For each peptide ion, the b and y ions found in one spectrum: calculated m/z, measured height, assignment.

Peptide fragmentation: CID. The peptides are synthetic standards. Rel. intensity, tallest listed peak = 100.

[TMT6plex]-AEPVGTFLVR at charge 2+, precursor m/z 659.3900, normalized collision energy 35
274.1874 2 y2
301.2073 22 b1
387.2714 2 y3
430.2499 57 b2
527.3027 5 b3
534.3398 3 y4
626.3711 13 b4
635.3875 2 y5
683.3926 6 b5
692.4090 8 y6
784.4402 14 b6
791.4774 3 y7
888.5302 100 y8
931.5087 23 b7
1017.5728 19 y9
1044.5928 21 b8
1143.6611 19 b9

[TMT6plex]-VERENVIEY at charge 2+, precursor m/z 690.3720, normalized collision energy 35
329.2386 2 b1
372.2161 3 b4++
429.2375 9 b5++
458.2812 5 b2
461.7351 1 y7++
478.7718 17 b6++
535.3138 41 b7++
599.8351 100 b8++
614.3823 2 b3
637.3192 1 y5
743.4249 2 b4
857.4678 2 b5
922.4629 7 y7
956.5363 10 b6
1051.5055 4 y8
1069.6204 14 b7
1198.6630 3 b8

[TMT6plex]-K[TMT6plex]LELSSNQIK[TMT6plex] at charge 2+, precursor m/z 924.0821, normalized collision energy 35
376.2757 77 y1
489.3598 29 y2
515.3391 3 b5++
558.8551 3 b6++
587.4281 77 b1
615.8765 19 b7++
617.4184 20 y3
679.9058 53 b8++
700.5121 30 b2
731.4613 17 y4
736.4479 22 b9++
818.4933 32 y5
829.5547 100 b3
905.5254 70 y6
942.6389 36 b4
1018.6094 67 y7
1029.6709 23 b5
1116.7029 11 b6
1147.6520 47 y8
1230.7458 30 b7
1260.7361 77 y9
1358.8044 62 b8
1471.8884 64 b9

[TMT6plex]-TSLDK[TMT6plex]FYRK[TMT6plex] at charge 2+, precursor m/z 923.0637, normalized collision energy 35
331.2179 2 b1
376.2757 11 y1
418.2499 3 b2
421.7579 1 y4++
531.3340 3 b3
532.3768 3 y2
600.3869 100 y5++
646.3609 40 b4
657.9003 5 y6++
695.4402 4 y3
714.4424 10 y7++
735.4294 14 b8++
757.9584 9 y8++
842.5086 9 y4
1003.6188 4 b5
1150.6873 3 b6
1199.7665 42 y5
1313.7506 4 b7
1314.7935 6 y6
1427.8774 6 y7
1469.8517 9 b8
1514.9095 4 y8

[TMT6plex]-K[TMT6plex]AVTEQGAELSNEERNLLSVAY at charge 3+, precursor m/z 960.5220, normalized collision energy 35
558.3448 3 b6++
587.4281 6 b1
622.3741 6 b8++
686.8954 9 b9++
743.4375 15 b10++
786.9535 6 b11++
843.9750 100 b12++
908.4963 6 b13++
973.0176 3 b14++
1051.0681 6 b15++
1108.0896 6 b16++
1164.6316 39 b17++
1221.1737 76 b18++
1264.6897 27 b19++
1314.2239 12 b20++
1349.7424 3 b21++

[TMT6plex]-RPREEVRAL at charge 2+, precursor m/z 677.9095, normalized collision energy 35
359.2401 2 y3
384.7375 2 b4++
386.2713 21 b1
449.2588 2 b5++
458.3085 65 y4
485.2774 4 y8++
498.7930 2 b6++
576.8436 56 b7++
587.3511 27 y5
612.3621 35 b8++
639.4252 100 b3
716.3937 13 y6
768.4678 21 b4
897.5104 25 b5
969.5476 27 y8
996.5788 2 b6

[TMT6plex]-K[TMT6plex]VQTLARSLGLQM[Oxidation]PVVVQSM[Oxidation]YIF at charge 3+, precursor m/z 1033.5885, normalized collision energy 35
587.4281 2 b1
628.4162 5 b7++
671.9322 3 b8++
676.3011 2 y5
728.4742 8 b9++
756.9849 8 b10++
804.3597 4 y6
813.5270 12 b11++
814.5551 2 b3
877.5563 32 b12++
903.4280 9 y7
915.6028 3 b4
951.0740 45 b13++
999.6003 15 b14++
1000.5208 3 y17++
1002.4965 4 y8
1036.0394 2 y18++
1049.1345 23 b15++
1098.6688 100 b16++
1099.7240 18 b6
1101.5649 2 y9
1148.2030 83 b17++
1198.6177 11 y10
1212.2323 52 b18++
1255.8251 12 b7
1256.6687 4 y22++
1329.2660 16 b20++
1345.6531 2 y11
1410.7976 11 b21++
1473.7117 2 y12
1643.8171 1 y14

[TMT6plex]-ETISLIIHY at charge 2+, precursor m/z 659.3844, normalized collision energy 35
273.1577 2 y4++
319.1401 30 y2
359.2128 1 b1
432.2242 9 y3
460.2605 1 b2
545.3082 4 y4
568.8475 72 b8++
573.3445 4 b3
745.4243 2 y6
773.4606 24 b5
858.5084 2 y7
886.5447 60 b6
959.5560 1 y8
999.6288 100 b7

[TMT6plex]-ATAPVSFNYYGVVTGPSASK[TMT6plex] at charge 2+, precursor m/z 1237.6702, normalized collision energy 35
376.2757 12 y1
402.2550 17 b2
463.3078 21 y2
473.2921 40 b3
534.3448 10 y3
570.3448 6 b4
621.3769 4 y4
647.8638 1 y11++
669.4133 28 b5
718.4297 31 y5
729.3955 3 y12++
756.4453 15 b6
775.4511 67 y6
876.4988 100 y7
903.5137 19 b7
953.0014 2 y16++
975.5672 75 y8
1001.5278 10 y17++
1017.5566 25 b8
1037.0464 5 y18++
1074.6356 10 y9
1087.5702 2 y19++
1131.6571 69 y10
1180.6200 38 b9
1294.7205 40 y11
1343.6833 34 b10
1400.7048 19 b11
1457.7838 16 y12
1499.7732 48 b12
1571.8267 27 y13
1598.8416 51 b13
1699.8893 33 b14
1718.8951 13 y14
1756.9108 12 b15
1805.9271 24 y15
1904.9956 3 y16
1940.9956 2 b17

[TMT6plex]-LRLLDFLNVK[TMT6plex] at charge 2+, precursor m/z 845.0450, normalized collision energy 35
343.2543 7 b1
376.2757 48 y1
420.7789 2 b5++
475.3441 21 y2
482.7869 7 y6++
499.3554 19 b2
550.8551 2 b7++
589.3871 33 y3
595.8710 7 y8++
607.8766 9 b8++
612.4395 9 b3
657.4108 6 b9++
673.9215 5 y9++
702.4711 16 y4
725.5235 29 b4
840.5505 2 b5
849.5396 100 y5
964.5665 19 y6
987.6189 7 b6
1077.6505 9 y7
1100.7029 11 b7
1190.7346 14 y8
1214.7458 16 b8
1313.8143 19 b9
1346.8357 2 y9

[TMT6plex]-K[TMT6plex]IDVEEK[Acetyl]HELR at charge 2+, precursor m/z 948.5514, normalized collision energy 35
288.2030 5 y2
417.2456 2 y3
522.3287 1 b5++
554.3045 5 y4
586.8500 2 b6++
587.4281 35 b1
671.9028 18 b7++
700.5121 10 b2
724.4100 31 y5
740.4322 17 b8++
804.9535 29 b9++
815.5391 100 b3
853.4526 29 y6
861.4955 28 b10++
914.6075 9 b4
982.4952 5 y7
1043.6501 21 b5
1081.5636 75 y8
1172.6927 23 b6
1196.5906 17 y9
1309.6747 23 y10
1342.7982 12 b7
1479.8572 4 b8
1608.8998 11 b9
1721.9838 10 b10

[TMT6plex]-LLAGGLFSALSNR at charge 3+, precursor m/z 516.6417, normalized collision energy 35
289.1619 26 y2
324.1772 7 y6++
376.1939 100 y3
397.7114 37 y7++
454.2534 11 y8++
482.7642 7 y9++
489.2780 74 y4
560.3151 30 y5
641.4184 30 b5
647.3471 37 y6
754.5024 63 b6
794.4155 15 y7
901.5709 7 b7